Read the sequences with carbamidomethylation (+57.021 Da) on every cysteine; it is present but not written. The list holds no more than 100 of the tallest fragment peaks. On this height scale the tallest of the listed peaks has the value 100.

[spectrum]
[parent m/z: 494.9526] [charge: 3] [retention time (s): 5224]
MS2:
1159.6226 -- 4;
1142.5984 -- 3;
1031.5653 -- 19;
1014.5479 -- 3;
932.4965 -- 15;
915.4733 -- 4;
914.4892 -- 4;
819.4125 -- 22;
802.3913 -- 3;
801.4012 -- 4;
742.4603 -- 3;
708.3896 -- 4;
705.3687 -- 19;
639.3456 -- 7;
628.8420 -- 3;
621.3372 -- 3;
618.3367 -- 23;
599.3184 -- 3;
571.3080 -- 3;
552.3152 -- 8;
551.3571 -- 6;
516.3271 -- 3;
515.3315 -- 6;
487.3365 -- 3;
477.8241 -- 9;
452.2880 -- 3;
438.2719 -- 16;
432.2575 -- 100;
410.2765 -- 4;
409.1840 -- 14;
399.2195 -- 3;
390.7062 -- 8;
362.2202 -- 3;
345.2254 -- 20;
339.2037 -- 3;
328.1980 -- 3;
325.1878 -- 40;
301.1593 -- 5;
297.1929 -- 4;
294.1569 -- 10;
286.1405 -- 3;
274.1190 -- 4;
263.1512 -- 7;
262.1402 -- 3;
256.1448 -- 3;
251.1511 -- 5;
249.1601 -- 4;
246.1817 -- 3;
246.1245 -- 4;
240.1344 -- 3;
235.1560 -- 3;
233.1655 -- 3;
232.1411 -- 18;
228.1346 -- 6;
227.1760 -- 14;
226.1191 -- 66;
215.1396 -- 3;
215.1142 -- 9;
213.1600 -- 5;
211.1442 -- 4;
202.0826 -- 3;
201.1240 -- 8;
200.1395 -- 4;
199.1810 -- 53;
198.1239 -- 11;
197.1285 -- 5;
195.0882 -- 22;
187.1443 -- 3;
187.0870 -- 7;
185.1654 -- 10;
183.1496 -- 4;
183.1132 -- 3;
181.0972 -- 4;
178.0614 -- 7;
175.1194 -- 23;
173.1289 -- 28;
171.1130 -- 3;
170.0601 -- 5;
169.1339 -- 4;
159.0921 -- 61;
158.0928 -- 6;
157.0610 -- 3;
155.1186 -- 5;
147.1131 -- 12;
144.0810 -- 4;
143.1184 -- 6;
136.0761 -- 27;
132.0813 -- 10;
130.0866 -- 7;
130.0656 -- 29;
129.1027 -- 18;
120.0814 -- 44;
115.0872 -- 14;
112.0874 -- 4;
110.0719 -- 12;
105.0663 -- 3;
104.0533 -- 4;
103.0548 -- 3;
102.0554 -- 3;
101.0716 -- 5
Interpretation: LLPQVLNSWSIGR
Confidence in the match: 99%
Mods: none | Molecular formula: C68H111N19O18 | Error: +0.4 ppm | Intensity explained: 65% | Bond coverage: 11 of 12 | Protein match: Proline-, glutamic acid- and leucine-rich protein 1 (PELP1, Q8IZL8) | Taxon: Homo sapiens | Precursor neutral mass: 1481.836 Da
Annotation: y1 +R = 175.1194, y2 +G = 232.1411, y3 +I = 345.2254, y4 +S = 432.2575, y5 +W = 618.3367, y6 +S = 705.3687, y7 +N = 819.4125, y8 +L = 932.4965, y9 +V = 1031.5653, y10 +Q = 1159.6226, y11^2+ +P = 628.8420, b2 +LL = 227.1760, b4 +PQ = 452.2880, b5 +V = 551.3571, y1-NH3 = 158.0928, y2-NH3 = 215.1142, y3-NH3 = 328.1980, y5-NH3^2+ = 301.1593, y7-H2O = 801.4012, y7-NH3 = 802.3913, y8-H2O = 914.4892, y8-NH3 = 915.4733, y9-NH3 = 1014.5479, y10-NH3 = 1142.5984, y10-H2O^2+ = 571.3080, a2 = 199.1810, int(IG-CO) = 143.1184, int(IG) = 171.1130, int(SI-CO) = 173.1289, int(SI-H2O) = 183.1132, int(LP-CO) = 183.1496, int(VL-CO) = 185.1654, int(PQ-CO) = 198.1239, int(QV-CO) = 200.1395, int(SI) = 201.1240, int(NS) = 202.0826, int(LP) = 211.1442, int(VL) = 213.1600, int(PQ) = 226.1191, int(QV) = 228.1346, int(SW-CO) = 246.1245, int(SW) = 274.1190, int(PQV) = 325.1878, int(LPQ) = 339.2037, int(LPQV) = 438.2719, int(PQVLN) = 552.3152, int(PQVLNS) = 639.3456, imm Q = 101.0716, imm R-NH3 = 112.0874, imm W = 159.0921

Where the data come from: The sample derives from Homo sapiens. Conditions of this sample: material: bladder tissue; method: LC-MS/MS, Q Exactive HF. The digest was prepared with trypsin. Fragmentation | HCD.